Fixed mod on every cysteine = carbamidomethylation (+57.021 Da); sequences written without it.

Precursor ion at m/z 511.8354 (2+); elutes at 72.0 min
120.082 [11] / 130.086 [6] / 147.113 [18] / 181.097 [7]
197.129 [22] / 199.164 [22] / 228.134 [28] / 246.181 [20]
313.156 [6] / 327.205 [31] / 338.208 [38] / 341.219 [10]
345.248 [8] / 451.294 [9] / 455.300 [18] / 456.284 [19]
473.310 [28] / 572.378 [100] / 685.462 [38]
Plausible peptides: {"(-17.03)-QILLVQVVK": 0.99}
Formula: C49H87N11O12
Monoisotopic mass: 1021.6536 Da
Bond coverage: 6 of 8
Taxon: Brucella abortus
Residues the ladder does not order: Q1-L3
Annotated peaks:
120.082 [11] = ? / 130.086 [6] = y1-NH3 / 147.113 [18] = y1 / 181.097 [7] = ?
197.129 [22] = a2 / 199.164 [22] = ? / 228.134 [28] = internal VQ / 246.181 [20] = y2
313.156 [6] = ? / 327.205 [31] = internal VQV / 338.208 [38] = b3 / 341.219 [10] = internal LVQ
345.248 [8] = y3 / 451.294 [9] = b4 / 455.300 [18] = y4-H2O / 456.284 [19] = y4-NH3
473.310 [28] = y4 / 572.378 [100] = y5 / 685.462 [38] = y6

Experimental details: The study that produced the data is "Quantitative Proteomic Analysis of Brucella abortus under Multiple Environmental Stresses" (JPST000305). The sample analysed here came from Brucella abortus. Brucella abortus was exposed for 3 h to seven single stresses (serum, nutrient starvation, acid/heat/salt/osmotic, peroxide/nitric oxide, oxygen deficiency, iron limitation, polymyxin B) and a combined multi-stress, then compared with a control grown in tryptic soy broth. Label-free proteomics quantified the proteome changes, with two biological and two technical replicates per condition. Recorded for this sample: strain: 104-M; material: cells. The protease used was trypsin. The mass spectrometer used for acquisition was Q Exactive.